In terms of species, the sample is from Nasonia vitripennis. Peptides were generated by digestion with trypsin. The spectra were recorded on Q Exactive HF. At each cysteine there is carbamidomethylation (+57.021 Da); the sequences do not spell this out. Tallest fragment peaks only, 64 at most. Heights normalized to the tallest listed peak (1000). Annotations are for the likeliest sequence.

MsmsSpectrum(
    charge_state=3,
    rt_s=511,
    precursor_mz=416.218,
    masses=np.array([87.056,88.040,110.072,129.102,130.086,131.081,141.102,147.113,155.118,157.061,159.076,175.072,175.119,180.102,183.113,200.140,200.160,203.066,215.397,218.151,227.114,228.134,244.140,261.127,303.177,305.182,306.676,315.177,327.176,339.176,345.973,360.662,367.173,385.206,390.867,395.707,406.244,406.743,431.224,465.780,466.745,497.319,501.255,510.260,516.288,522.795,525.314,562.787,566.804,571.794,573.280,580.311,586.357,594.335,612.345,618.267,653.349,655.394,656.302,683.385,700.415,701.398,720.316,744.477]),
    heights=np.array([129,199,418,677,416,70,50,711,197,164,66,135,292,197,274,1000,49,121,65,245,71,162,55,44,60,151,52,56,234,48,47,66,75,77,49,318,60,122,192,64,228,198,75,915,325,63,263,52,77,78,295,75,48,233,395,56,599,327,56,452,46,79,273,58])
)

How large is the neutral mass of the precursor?
The m/z less the proton mass (1.00728), all multiplied by 3, is 1245.632 Da.

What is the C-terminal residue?
R (arginine).

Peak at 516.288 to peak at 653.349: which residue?
The gap equals 137.061 and corresponds to histidine (H), which has a residue mass of 137.059.

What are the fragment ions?
| m/z | ion |
|---|---|
| 175.119 | y1 +R |
| 303.177 | y2 +Q |
| 516.288 | y4 +NV |
| 653.349 | y5 +H |
| 327.176 | y5 2+ |
| 395.707 | y6 2+ +H |
| 431.224 | y7 2+ +A |
| 466.745 | y8 2+ +A |
| 510.260 | y9 2+ +S |
| 566.804 | y10 2+ +L |
| 228.134 | b2 +NL |
| 501.255 | y9-H2O 2+ |
| 87.056 | a1 |
| 200.140 | a2 |
| 367.173 | SAAH internal |
| 110.072 | imm. H |

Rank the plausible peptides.
NLSAAHHNVQR
ID confidence: 99%

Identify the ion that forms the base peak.
m/z 200.140: a2, the first 2 residues (NL), charge 1+, minus CO.

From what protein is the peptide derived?
Acylamino-acid-releasing enzyme (100677815, A0A7M7GLZ3), residues 292 to 302.